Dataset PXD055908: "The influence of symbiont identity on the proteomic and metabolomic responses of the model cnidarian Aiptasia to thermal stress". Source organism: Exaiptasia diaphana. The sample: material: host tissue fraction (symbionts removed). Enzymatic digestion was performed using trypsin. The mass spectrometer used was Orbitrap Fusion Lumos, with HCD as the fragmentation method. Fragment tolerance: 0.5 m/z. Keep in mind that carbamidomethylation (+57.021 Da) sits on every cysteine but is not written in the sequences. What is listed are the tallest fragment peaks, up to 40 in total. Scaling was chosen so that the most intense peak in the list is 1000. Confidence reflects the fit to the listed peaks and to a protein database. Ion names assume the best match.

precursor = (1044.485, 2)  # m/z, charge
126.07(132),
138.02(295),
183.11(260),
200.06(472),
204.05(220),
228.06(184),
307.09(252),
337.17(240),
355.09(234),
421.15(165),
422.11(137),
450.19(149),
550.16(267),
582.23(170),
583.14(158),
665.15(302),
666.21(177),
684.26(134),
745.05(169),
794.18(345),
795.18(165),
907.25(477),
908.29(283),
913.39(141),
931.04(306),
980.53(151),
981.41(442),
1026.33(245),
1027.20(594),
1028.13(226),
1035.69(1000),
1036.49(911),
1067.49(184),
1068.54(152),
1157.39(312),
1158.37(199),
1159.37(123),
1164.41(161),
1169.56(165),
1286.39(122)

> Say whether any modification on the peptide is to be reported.
Nope.

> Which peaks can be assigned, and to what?
y2 +CK (307.09), y3 +N (421.15), y4 +E (550.16), y5 +D (665.15), y6 +E (794.18), y7 +L (907.25), y9 +LH (1157.39), y10 +E (1286.39), y12++ +TT (745.05), y16++ (931.04), y17++ +V (980.53), b2 +QV (228.06), b4-NH3 (355.09), b6-H2O (582.23), b7-NH3 (684.26), b9-H2O (913.39), b11-NH3 (1164.41), a2 (200.06), y8-H2O or b10-H2O (1026.33), p-H2O++ (1035.69), y6 13C (795.18), y7 13C (908.29), y9 13C (1158.37)

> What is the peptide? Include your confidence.
#1 QVGSLDTTELHLEDENCK (99%)

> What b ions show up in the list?
b2.

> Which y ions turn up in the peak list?
y2, y3, y4, y5, y6, y7, y9, y10, y12, y16 and y17.